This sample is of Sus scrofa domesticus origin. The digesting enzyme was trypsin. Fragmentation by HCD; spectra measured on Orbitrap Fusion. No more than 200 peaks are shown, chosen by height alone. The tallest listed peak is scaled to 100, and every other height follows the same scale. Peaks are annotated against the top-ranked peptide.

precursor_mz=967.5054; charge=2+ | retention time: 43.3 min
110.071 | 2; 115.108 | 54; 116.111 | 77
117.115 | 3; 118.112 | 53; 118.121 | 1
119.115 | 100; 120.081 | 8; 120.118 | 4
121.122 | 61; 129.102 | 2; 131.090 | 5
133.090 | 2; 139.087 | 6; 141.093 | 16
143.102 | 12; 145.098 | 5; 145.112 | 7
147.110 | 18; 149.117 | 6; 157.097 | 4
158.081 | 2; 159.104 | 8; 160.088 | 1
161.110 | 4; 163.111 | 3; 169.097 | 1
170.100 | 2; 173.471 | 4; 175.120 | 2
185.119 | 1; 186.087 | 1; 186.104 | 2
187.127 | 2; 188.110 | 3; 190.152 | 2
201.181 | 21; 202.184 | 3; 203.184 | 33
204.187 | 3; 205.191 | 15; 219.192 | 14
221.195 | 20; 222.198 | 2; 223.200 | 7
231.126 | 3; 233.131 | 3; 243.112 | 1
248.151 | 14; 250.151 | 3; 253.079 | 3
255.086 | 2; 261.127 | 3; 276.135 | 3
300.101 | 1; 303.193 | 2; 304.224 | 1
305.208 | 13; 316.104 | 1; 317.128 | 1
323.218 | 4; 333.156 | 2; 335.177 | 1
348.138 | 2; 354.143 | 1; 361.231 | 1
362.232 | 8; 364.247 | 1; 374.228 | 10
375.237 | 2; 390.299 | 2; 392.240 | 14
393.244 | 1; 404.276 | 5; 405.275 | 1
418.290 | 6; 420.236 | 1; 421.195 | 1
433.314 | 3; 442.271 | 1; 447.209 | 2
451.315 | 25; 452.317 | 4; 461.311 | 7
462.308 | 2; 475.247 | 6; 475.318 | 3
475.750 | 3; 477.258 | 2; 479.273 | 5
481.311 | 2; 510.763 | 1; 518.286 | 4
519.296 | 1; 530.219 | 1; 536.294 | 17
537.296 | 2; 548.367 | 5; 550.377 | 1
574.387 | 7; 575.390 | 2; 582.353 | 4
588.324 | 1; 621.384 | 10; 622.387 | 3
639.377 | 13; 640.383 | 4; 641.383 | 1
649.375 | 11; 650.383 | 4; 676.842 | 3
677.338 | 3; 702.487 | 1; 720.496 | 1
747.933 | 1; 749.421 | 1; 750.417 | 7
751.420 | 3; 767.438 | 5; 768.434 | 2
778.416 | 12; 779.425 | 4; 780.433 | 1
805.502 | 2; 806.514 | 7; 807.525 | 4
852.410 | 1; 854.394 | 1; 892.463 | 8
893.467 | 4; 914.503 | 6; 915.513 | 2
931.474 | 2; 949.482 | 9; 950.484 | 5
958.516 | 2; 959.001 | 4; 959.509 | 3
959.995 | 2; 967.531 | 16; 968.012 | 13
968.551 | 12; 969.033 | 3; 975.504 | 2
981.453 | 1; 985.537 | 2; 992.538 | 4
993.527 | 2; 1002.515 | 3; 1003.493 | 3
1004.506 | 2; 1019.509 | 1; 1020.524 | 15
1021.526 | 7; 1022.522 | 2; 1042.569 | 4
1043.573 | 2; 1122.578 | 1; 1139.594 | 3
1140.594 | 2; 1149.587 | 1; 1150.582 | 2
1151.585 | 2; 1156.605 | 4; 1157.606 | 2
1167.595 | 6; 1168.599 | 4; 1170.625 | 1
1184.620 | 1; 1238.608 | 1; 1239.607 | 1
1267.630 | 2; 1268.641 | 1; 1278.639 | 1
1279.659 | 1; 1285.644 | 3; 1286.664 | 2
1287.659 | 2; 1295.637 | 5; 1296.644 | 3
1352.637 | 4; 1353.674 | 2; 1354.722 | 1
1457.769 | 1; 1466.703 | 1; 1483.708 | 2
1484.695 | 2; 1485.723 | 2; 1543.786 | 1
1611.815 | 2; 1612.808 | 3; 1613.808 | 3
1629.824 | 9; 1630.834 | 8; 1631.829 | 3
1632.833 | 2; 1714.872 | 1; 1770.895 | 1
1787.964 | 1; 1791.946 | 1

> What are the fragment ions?
451.32 y1 +K(+304.21); 582.35 y2 +M; 639.38 y3 +G; 767.44 y4 +Q; 914.50 y5 +F; 985.54 y6 +A; 1042.57 y7 +G; 1156.61 y8 +N; 1285.64 y9 +E; 392.24 b1 +(+304.21)-S; 479.27 b2 +S; 536.29 b3 +G; 649.38 b4 +I; 778.42 b5 +E; 892.46 b6 +N; 949.48 b7 +G; 1020.52 b8 +A; 1167.60 b9 +F; 1295.64 b10 +Q; 1483.71 b12 +GM; 749.42 y4-H2O; 750.42 y4-NH3; 1139.59 y8-NH3; 1267.63 y9-H2O; 518.29 b3-H2O; 931.47 b7-H2O; 1002.52 b8-H2O; 1003.49 b8-NH3; 1149.59 b9-H2O; 1278.64 b10-NH3; 1466.70 b12-NH3; 364.25 a1; 621.38 a4; 958.52 precursor-H2O 2+; 959.00 precursor-NH3 2+; 317.13 QGM internal; 333.16 FQG internal; 115.11 tag reporter; 116.11 tag reporter; 117.12 tag reporter; 118.11 tag reporter; 118.12 tag reporter; 119.12 tag reporter; 120.12 tag reporter; 121.12 tag reporter; 393.24 b1 13C; 452.32 y1 13C; 537.30 b3 13C; 622.39 a4 13C; 640.38 y3 13C; 641.38 y3 13C2; 650.38 b4 13C; 751.42 y4-NH3 13C; 779.43 b5 13C; 780.43 b5 13C2; 893.47 b6 13C; 915.51 y5 13C; 950.48 b7 13C; 959.51 precursor-NH3 2+ 13C; 1004.51 b8-NH3 13C; 1021.53 b8 13C; 1022.52 b8 13C2; 1043.57 y7 13C; 1140.59 y8-NH3 13C; 1150.58 b9-H2O 13C; 1151.59 b9-H2O 13C2; 1157.61 y8 13C; 1168.60 b9 13C; 1268.64 y9-H2O 13C; 1296.64 b10 13C

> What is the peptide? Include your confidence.
(+304.21)-SSGIENGAFQGMK(+304.21)
Estimated confidence: very strong

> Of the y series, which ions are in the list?
y1, y2, y3, y4, y5, y6, y7, y8 and y9.

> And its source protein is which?
Decorin (DCN, Q9XSD9), residues 189 to 201 (other genes whose proteins hold it: 7).